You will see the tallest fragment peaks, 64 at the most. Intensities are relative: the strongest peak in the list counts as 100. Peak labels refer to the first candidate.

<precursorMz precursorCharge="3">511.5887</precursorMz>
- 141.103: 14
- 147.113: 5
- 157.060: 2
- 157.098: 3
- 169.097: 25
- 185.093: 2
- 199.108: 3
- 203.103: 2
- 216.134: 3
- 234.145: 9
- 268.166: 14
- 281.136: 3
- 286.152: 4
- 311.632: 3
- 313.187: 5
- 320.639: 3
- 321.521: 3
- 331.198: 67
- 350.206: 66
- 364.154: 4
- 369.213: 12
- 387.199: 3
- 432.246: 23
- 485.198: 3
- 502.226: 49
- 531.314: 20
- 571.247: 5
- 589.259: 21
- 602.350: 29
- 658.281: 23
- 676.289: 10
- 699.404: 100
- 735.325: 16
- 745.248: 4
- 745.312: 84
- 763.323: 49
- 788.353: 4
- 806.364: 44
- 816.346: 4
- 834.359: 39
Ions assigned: y1 at 147.113, y2 at 234.145, y3 at 331.198, y4 at 432.246, y5 at 531.314, y6 at 602.350, y7 at 699.404, y7^2+ at 350.206, b2 at 286.152, b3 at 387.199, b4 at 502.226, b5 at 589.259, b6 at 676.289, b7 at 763.323, b8 at 834.359, y2-H2O at 216.134, y3-H2O at 313.187, y3-H2O^2+ at 157.098, b4-NH3 at 485.198, b5-H2O at 571.247, b6-H2O at 658.281, b7-H2O at 745.312, b8-H2O at 816.346, a7 at 735.325, a8 at 806.364, internal AP-CO at 141.103, internal AP at 169.097, internal PS at 185.093, internal TP at 199.108, internal PAV at 268.166, internal PAVT at 369.213
Ranked matches:
  RETDSSSAPAVTPSK	99%
Mods: none | Precursor mass error: -2.3 ppm | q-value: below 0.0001 | Neutral mass: 1531.744 Da | Residues the ladder does not order: R1-E2

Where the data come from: Was there a digestion step? No, the peptides were measured without protease treatment. Acquired on Q Exactive.